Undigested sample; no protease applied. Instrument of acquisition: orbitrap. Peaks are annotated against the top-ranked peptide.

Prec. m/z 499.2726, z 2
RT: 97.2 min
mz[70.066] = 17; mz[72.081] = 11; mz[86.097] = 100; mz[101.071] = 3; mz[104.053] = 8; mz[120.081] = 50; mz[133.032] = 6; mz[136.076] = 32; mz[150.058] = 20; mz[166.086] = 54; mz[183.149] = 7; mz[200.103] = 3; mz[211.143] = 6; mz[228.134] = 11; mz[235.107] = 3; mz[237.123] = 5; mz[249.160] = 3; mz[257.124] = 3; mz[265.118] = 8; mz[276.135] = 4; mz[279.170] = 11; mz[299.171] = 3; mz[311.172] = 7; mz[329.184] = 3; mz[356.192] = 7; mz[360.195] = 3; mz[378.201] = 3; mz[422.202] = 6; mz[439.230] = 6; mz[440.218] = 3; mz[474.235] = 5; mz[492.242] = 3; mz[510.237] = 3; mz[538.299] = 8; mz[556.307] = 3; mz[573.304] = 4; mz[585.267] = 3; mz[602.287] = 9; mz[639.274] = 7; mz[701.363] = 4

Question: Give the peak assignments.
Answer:
* 72.081 = immonium V
* 86.097 = immonium L/I
* 101.071 = immonium Q
* 120.081 = immonium F
* 136.076 = immonium Y
* 166.086 = y1
* 200.103 = int(QA)
* 228.134 = b2
* 237.123 = int(TY-CO)
* 257.124 = int(QAG)
* 265.118 = int(TY)
* 279.170 = y2
* 299.171 = b3
* 329.184 = int(AGVT)
* 356.192 = b4
* 378.201 = int(TYL)
* 538.299 = b6-H2O
* 556.307 = b6
* 701.363 = b7-H2O

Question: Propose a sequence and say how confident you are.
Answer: {"VQAGVTYLF": 0.99}

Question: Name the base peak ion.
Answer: That's immonium L/I at m/z 86.097, in other words the immonium ion of leucine or isoleucine.